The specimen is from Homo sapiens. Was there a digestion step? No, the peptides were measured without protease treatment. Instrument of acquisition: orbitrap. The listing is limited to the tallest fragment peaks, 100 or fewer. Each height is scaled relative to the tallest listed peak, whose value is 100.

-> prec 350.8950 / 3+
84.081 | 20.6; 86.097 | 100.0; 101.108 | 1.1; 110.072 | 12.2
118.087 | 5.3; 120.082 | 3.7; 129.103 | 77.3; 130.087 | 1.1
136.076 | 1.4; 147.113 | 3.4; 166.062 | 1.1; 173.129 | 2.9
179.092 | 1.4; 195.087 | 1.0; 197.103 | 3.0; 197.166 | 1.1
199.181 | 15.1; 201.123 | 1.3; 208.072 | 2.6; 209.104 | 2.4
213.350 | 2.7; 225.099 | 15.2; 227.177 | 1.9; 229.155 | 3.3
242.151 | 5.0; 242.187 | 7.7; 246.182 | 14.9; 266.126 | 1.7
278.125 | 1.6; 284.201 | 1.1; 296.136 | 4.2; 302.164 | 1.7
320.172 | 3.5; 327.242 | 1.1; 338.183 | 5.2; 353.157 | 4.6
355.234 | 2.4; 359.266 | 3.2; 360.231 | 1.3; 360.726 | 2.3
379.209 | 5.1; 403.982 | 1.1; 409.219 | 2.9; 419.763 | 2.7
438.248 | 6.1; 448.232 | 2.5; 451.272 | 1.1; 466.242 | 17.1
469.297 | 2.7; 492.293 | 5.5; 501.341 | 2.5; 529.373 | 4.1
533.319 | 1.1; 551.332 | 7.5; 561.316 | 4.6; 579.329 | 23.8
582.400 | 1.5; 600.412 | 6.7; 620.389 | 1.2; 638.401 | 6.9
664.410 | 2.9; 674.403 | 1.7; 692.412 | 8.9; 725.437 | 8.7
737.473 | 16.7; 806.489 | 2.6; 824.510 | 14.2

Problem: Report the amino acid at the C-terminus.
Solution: Residue: valine (V).

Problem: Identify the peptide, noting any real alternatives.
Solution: LLSHAGILKV
Confidence: 99%

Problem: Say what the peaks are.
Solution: 118.087 y1, 246.182 y2, 359.266 y3, 529.373 y5, 600.412 y6, 737.473 y7, 824.510 y8, 469.297 y9++, 227.177 b2, 451.272 b4, 579.329 b6, 692.412 b7, 229.155 y2-NH3, 360.726 y7-NH3++, 806.489 y8-H2O, 561.316 b6-H2O, 674.403 b7-H2O, 199.181 a2, 551.332 a6, 173.129 internal-LS-CO, 197.103 internal-SH-CO, 201.123 internal-LS, 209.104 internal-HA, 225.099 internal-SH, 242.151 internal-AGI, 242.187 internal-LK, 266.126 internal-HAG, 278.125 internal-SHA-H2O, 296.136 internal-SHA, 320.172 internal-LSH-H2O, 338.183 internal-LSH, 353.157 internal-SHAG, 355.234 internal-AGIL, 379.209 internal-HAGI, 409.219 internal-LSHA, 84.081 Imm-K-NH3, 86.097 Imm-L/I, 101.108 Imm-K, 110.072 Imm-H